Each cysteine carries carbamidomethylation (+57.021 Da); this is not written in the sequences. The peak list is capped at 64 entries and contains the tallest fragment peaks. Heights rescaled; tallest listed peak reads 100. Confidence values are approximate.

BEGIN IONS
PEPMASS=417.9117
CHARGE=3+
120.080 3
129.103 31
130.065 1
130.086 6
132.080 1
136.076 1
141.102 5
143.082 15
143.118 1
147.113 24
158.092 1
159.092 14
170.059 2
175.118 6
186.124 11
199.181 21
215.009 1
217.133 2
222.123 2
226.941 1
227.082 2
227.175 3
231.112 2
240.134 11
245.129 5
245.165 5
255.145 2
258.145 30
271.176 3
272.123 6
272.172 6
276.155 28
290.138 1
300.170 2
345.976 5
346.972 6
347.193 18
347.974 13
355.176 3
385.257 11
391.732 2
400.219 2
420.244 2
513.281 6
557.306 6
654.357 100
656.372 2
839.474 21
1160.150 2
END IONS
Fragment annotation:
| m/z | ion |
|---|---|
| 158.092 | y1-17 |
| 159.092 | W immonium |
| 175.118 | y1 |
| 186.124 | int GK |
| 199.181 | a2 |
| 227.175 | b2 |
| 255.145 | y2-17 |
| 272.172 | y2 |
| 300.170 | int LW |
| 385.257 | y3 |
| 391.732 | y7^2 |
| 420.244 | y8^2 |
| 513.281 | y9^2 |
| 557.306 | y5 |
| 654.357 | y6 |
| 839.474 | y8 |
Assignment: ILWGKPGDIPR
Estimated confidence: 99%
Mods: none; Precursor error: -0.2 ppm; Share of listed intensity explained: 47%; Bonds covered: 8 of 10; Protein: Vacuolar protein-sorting-associated protein 36 (LOC113508447, A0A7E5X299); Order taken from the database: G7-D8

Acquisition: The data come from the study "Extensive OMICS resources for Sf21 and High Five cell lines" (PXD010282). The study covers Spodoptera frugiperda and Trichoplusia ni. Experimental condition: strain: High Five; material: cells; extract: tryptic peptides, high pH reversed-phase prefractionated; method: MaxQuant Andromeda peak list, HCD FTMS. Proteins were subjected to digestion with trypsin. Processing: isotope clusters collapsed and converted to charge 1; other peaks left as measured.